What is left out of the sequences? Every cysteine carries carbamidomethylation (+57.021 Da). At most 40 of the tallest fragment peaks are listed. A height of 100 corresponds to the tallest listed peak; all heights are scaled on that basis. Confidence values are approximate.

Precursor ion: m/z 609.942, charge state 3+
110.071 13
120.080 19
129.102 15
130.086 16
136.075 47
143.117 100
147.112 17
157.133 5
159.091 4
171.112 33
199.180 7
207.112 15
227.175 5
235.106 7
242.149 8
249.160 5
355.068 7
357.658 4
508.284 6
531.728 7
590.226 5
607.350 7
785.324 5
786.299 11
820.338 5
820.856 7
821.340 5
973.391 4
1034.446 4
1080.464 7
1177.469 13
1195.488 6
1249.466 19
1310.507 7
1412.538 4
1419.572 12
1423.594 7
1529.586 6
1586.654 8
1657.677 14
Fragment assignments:
y1	147.112
y9	1195.488
y10	1310.507
y11	1423.594
y12	1586.654
y13	1657.677
b2	171.112
b3	242.149
b7	786.299
b12	1419.572
y1-H2O	129.102
y1-NH3	130.086
y9-H2O	1177.469
y12-NH3++	785.324
y13-H2O++	820.338
y13-NH3++	820.856
a2	143.117
int(AY-CO)	207.112
int(AY)	235.106
immonium Y	136.075
Possible identities: {"GLAYIDDYLNQDYVK with a calcium ion in place of two protons (+37.947 Da); the site is not settled": "90%"}

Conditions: The sample is from Saccharomycopsis capsularis. Conditions of this sample: strain: Y-17639; genotype: wild type; material: cells; medium: YM agar; time: 24 days; condition: sporulation. For digestion, trypsin was used. The peptides were measured on Q Exactive. Peaks come from MaxQuant's processed lists, in which most multiply charged fragments are given as 1+.